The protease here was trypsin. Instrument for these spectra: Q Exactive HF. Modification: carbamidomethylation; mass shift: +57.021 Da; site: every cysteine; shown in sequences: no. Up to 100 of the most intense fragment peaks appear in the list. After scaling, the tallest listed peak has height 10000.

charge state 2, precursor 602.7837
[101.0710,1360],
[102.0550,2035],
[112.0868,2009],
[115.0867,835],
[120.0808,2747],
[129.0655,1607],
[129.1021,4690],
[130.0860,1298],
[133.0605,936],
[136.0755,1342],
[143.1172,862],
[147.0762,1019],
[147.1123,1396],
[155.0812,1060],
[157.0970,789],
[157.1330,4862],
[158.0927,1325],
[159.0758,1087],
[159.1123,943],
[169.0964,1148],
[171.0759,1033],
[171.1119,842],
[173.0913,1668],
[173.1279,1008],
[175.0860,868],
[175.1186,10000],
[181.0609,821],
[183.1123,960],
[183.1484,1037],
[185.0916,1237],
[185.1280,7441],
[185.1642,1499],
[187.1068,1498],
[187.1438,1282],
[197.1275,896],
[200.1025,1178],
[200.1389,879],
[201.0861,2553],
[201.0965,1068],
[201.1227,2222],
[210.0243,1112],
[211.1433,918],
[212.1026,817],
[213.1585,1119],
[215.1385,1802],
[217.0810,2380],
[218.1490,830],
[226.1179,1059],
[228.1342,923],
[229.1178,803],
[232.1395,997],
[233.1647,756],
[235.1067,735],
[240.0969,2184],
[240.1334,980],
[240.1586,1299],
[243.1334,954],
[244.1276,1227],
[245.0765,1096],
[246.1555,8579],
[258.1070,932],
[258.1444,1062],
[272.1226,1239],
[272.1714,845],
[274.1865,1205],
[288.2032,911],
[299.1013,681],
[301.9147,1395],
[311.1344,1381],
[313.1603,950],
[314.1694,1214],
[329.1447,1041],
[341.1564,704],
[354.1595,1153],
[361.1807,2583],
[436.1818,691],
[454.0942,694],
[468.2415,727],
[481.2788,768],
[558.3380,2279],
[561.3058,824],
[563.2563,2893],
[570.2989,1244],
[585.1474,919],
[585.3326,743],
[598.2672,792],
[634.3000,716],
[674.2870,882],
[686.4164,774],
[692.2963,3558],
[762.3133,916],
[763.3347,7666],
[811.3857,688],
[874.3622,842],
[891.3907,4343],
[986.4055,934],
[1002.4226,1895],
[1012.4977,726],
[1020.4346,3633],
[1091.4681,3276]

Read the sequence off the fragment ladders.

The precursor at m/z 602.7837, charge 2+, has a neutral mass of 1203.553 Da.

y series read C-terminus first; origin at water plus a proton (19.018):
y1 175.1186: +156.1008 = R
y2 246.1555: +71.0369 = A
y3 361.1807: +115.0252 = D
y? 563.2563: +202.0756 = a mass that would fit A + M, or D + S, or T + T
y? 692.2963: +129.0400 = E
y? 763.3347: +71.0384 = A
y? 891.3907: +128.0560 = Q
y? 1020.4346: +129.0439 = E
y? 1091.4681: +71.0335 = A
The whole peptide (MH+) lies 113.09 above the last y ion, matching L/I

b series, read from the N-terminus, beginning at a proton (1.007):
b2 185.1280: +184.1207 = a mass that would fit A + L/I
b3 314.1694: +129.0414 = E

These steps get as far as LAEQAE{202.0756}DAR, leaving the gaps open. Any L could be I.

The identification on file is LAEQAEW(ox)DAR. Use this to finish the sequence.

Gap 202.0756 -> W(ox) (202.074)
The peptide's calculated mass is 1203.552 Da.

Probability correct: 0.90
Fragment assignments: {"101.0710": "immonium Q", "102.0550": "immonium E", "112.0868": "immonium R-NH3", "157.1330": "a2+", "158.0927": "y1-NH3+", "175.1186": "y1+", "185.1280": "b2+", "246.1555": "y2+", "311.1344": "internal AEQ-H2O", "314.1694": "b3+", "329.1447": "internal AEQ", "361.1807": "y3+", "563.2563": "y4+", "674.2870": "y5-H2O+", "692.2963": "y5+", "763.3347": "y6+", "874.3622": "y7-NH3+", "891.3907": "y7+", "1002.4226": "y8-H2O+", "1020.4346": "y8+", "1091.4681": "y9+"}